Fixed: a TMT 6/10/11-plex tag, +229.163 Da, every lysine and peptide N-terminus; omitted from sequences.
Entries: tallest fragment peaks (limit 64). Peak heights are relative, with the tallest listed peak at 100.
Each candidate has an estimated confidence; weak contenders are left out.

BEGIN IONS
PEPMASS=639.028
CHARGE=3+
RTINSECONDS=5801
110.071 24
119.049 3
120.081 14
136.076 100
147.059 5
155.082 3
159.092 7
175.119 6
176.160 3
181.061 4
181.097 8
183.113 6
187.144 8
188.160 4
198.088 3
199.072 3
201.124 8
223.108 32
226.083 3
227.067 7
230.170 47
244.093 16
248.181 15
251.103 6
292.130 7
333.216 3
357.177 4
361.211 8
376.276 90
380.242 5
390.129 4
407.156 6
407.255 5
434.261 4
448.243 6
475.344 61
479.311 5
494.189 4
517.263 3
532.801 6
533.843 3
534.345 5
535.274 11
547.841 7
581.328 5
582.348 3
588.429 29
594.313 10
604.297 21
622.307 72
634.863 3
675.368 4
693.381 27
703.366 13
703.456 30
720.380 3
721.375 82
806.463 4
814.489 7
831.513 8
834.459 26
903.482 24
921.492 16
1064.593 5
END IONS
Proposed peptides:
* MSSSVISYQDLVK: confident
Chemical formula: C79[13C]8H145N17[15N]2O26S; Theoretical neutral mass: 1914.0538 Da; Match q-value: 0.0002; Protein: Protein zwilch homolog (ZWILCH, Q9H900); Species: Homo sapiens
Ion assignments: Y immonium = 136.076, int IS-H2O = 183.113, int IS = 201.124, int SY-CO = 223.108, cleaved tag = 230.170, int QD = 244.093, int SY = 251.103, int YQ = 292.130, a1 = 333.216, int QDL = 357.177, b1 = 361.211, y1 = 376.276, int YQD = 407.156, y5-H2O++ = 407.255, b2 = 448.243, y2 = 475.344, int SYQD = 494.189, b3-H2O = 517.263, b3 = 535.274, y3 = 588.429, a4 = 594.313, b4-H2O = 604.297, b4 = 622.307, a5 = 693.381, b5-H2O = 703.366, y4 = 703.456, b5 = 721.375, a6 = 806.463, y5-NH3 = 814.489, y5 = 831.513, b6 = 834.459, b7-H2O = 903.482, b7 = 921.492

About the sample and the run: The sample was obtained from Homo sapiens. The study asks how homozygous knockout of HBB in the human erythroid progenitor cell line HUDEP2 leads to up-regulation of HBG1/2 (fetal globin). Wild-type and HBB-knockout cells (three biological replicates each) were compared by ATAC-seq, RNA-seq, TMT-labelled proteomics and TiO2-enriched phosphoproteomics. Enzyme used for proteolysis: trypsin. MS instrument: LTQ Orbitrap | fragmentation: HCD.